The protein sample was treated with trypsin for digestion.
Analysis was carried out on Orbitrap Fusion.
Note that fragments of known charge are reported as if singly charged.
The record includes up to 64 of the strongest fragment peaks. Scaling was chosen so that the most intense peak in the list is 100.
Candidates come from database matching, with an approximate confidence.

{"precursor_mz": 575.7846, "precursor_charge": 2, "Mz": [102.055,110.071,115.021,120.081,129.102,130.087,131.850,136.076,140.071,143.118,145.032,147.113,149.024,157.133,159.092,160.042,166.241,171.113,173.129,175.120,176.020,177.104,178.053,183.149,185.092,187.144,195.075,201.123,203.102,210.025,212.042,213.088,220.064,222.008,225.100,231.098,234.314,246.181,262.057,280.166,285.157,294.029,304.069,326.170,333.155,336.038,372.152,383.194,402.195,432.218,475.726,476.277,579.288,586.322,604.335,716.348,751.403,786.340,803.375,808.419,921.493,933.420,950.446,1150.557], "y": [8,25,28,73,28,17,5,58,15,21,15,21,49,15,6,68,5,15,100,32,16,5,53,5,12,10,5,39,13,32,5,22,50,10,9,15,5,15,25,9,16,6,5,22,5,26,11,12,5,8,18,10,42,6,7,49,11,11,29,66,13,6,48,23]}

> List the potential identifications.
SIFSHFQER
Assignment confidence: secure, 99%

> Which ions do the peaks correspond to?
Imm-E 102.055 | Imm-H 110.071 | Imm-F 120.081 | a2 173.129 | y1 175.120 | b2 201.123 | y6++ 402.195 | y3 432.218 | y7++ 475.726 | y4 579.288 | y5 716.348 | y6-NH3 786.340 | y6 803.375 | y7-NH3 933.420 | y7 950.446 | parent 1150.557